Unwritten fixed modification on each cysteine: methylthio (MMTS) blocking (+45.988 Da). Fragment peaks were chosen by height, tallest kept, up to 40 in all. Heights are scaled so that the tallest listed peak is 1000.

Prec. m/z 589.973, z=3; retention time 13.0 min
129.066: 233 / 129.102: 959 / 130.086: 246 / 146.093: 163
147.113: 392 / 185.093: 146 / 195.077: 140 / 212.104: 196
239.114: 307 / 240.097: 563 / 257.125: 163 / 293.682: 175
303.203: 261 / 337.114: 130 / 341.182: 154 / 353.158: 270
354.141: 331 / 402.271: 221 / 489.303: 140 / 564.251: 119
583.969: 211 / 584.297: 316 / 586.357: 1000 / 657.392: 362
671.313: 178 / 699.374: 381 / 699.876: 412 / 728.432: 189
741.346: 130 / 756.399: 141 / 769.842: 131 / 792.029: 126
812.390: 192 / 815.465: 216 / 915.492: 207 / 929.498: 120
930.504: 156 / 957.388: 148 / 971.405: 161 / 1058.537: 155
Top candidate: QQNPGGKENSAAPSVGVK
Match probability: 0.99
PTMs: none
Monoisotopic mass: 1766.8911 Da
Share of listed intensity explained: 80%
Protein's organism: Diaphorina citri
Measured neutral mass: 1766.897 Da
Stretches of unproven order: P4-K7, G16-V17
Identified fragments:
129.102: y1-H2O
130.086: y1-NH3
147.113: y1
185.093: int PS
212.104: int NP
239.114: b2-H2O
240.097: b2-NH3
257.125: b2
293.682: y6 2+
303.203: y3
341.182: int PSVG
353.158: b3-H2O
354.141: b3-NH3
402.271: y4
489.303: y5
564.251: b6-H2O
583.969: precursor-H2O 3+
584.297: precursor-NH3 3+
586.357: y6
657.392: y7
699.374: y15 2+
699.876: y15 2+ isotope
728.432: y8
756.399: y16 2+
815.465: y9
929.498: y10
1058.537: y11

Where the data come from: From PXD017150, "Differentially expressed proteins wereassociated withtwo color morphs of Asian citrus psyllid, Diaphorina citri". Source species: Diaphorina citri. Protein digestion was performed with trypsin. Instrument = Q Exactive.